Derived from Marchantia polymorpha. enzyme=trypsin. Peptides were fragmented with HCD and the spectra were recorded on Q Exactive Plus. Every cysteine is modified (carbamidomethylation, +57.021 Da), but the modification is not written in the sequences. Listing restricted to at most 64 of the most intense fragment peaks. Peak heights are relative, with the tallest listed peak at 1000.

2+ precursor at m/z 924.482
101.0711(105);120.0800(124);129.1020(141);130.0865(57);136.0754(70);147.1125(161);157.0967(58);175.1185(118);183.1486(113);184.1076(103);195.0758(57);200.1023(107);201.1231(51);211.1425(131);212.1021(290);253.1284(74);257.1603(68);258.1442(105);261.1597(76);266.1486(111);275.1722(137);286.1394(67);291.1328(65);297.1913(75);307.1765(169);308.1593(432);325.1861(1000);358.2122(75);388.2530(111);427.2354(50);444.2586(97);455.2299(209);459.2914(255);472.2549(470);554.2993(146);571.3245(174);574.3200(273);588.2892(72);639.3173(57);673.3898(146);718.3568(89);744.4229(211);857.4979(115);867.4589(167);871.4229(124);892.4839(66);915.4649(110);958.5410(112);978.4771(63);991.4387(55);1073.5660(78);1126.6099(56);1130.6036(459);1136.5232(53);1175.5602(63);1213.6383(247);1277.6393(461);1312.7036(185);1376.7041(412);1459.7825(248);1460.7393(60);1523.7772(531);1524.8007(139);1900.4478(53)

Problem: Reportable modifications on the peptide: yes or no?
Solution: Yes. On the peptide: oxidation on M6.

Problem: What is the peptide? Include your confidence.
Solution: NPIFVM[+15.9949]GDTLAVDALQK
Confidence: 99%
Next best: none in contention

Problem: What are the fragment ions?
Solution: 101.0711 [Q immonium], 120.0800 [F immonium], 129.1020 [y1-H2O], 130.0865 [y1-NH3], 147.1125 [y1], 183.1486 [internal PI-CO], 184.1076 [a2], 195.0758 [b2-NH3], 211.1425 [internal PI], 212.1021 [b2], 257.1603 [y2-H2O], 258.1442 [y2-NH3], 261.1597 [internal IF], 275.1722 [y2], 286.1394 [internal AVD], 297.1913 [a3], 307.1765 [b3-H2O], 308.1593 [b3-NH3], 325.1861 [b3], 358.2122 [internal PIF], 388.2530 [y3], 444.2586 [a4], 455.2299 [b4-NH3], 459.2914 [y4], 472.2549 [b4], 554.2993 [b5-NH3], 571.3245 [b5], 574.3200 [y5], 639.3173 [y12²⁺], 673.3898 [y6], 718.3568 [b6], 744.4229 [y7], 857.4979 [y8], 867.4589 [y16²⁺], 892.4839 [p-CH4SO²⁺], 915.4649 [p-H2O²⁺], 958.5410 [y9], 991.4387 [b9], 1073.5660 [y10], 1130.6036 [y11], 1175.5602 [b11], 1213.6383 [y12-CH4SO], 1277.6393 [y12], 1312.7036 [y13-CH4SO], 1376.7041 [y13], 1459.7825 [y14-CH4SO], 1523.7772 [y14]

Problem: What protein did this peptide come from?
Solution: CBS domain-containing protein (AXG93_2079s1210, A0A176VTJ3), residues 131 to 147 (other genes whose proteins hold it: 1).

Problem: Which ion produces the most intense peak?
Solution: The signal at m/z 325.1861 corresponds to b3, namely the first 3 residues (NPI), charge 1+.